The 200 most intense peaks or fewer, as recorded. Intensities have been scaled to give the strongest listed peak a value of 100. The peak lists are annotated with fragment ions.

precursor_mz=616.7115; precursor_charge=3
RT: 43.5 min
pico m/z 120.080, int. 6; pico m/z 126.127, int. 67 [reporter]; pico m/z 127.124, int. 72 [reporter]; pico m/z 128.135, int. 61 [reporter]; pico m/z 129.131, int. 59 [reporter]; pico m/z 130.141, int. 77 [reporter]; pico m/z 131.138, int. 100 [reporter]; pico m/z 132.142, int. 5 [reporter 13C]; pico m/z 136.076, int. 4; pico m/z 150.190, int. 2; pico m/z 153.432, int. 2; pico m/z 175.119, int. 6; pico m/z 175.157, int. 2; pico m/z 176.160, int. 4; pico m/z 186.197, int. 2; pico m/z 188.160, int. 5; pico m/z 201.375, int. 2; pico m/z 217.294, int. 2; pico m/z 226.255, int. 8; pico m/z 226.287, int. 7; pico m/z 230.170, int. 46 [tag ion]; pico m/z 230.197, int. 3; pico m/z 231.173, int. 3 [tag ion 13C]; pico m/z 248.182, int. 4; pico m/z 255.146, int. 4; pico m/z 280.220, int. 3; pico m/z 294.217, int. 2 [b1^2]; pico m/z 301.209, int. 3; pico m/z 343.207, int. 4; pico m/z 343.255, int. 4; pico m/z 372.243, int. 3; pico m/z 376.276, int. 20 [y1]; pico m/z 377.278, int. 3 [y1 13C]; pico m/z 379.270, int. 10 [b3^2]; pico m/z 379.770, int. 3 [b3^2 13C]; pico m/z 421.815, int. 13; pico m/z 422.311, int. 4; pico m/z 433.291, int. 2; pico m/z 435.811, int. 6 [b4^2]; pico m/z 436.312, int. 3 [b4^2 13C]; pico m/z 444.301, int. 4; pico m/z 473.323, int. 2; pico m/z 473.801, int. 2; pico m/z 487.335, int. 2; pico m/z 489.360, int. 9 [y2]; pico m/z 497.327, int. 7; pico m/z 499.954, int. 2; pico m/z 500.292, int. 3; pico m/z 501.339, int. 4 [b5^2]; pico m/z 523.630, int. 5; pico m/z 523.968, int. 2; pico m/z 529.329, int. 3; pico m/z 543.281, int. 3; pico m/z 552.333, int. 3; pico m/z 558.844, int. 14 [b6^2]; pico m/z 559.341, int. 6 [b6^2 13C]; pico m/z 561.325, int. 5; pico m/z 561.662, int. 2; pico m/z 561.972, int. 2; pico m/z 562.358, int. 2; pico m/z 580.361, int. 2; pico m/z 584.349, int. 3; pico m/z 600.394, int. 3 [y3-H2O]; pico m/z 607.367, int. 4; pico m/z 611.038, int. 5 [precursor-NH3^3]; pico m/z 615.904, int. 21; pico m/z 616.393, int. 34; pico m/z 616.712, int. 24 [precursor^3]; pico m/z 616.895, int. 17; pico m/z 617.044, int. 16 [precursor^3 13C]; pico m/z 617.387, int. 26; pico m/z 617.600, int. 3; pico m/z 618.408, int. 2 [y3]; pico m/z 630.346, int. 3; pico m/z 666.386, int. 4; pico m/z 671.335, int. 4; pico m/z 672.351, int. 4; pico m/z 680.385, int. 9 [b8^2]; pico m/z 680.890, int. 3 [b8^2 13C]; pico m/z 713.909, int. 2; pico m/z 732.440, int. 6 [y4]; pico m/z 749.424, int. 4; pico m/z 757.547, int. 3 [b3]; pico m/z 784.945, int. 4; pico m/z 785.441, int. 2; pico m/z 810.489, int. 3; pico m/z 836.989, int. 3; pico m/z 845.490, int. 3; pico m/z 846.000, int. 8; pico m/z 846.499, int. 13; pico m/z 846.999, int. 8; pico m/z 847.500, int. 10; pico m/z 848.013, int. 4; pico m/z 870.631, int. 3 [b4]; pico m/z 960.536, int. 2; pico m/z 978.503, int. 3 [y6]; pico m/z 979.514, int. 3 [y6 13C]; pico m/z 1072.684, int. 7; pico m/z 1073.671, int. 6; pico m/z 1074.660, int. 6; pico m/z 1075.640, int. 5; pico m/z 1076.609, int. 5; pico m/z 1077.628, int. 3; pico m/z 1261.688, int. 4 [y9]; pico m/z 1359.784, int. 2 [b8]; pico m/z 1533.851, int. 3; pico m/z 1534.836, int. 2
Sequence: [+229.1629]-K[+229.1629]LGLMDNEIK[+229.1629]
Certainty: 0.99
Modifications: a TMT 6/10/11-plex tag on the N-terminus, a TMT 6/10/11-plex tag on K1 and a TMT 6/10/11-plex tag on K10; Precursor error: -1.7 ppm; Explained intensity: 64%; Bond coverage: 8 of 9; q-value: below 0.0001; Species: Homo sapiens; Observed mass: 1847.113 Da; Order not shown by the fragments: L2-G3

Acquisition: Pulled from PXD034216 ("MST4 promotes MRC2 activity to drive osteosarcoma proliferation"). Material from Homo sapiens was analysed. Sample details: strain: SaOS-2; material: osteosarcoma cells; tmt mix: MST4 overexpression and empty vector control, three replicates each. The peptides come from proteins digested with trypsin. The instrument in this experiment was Orbitrap Fusion; ions were fragmented by HCD.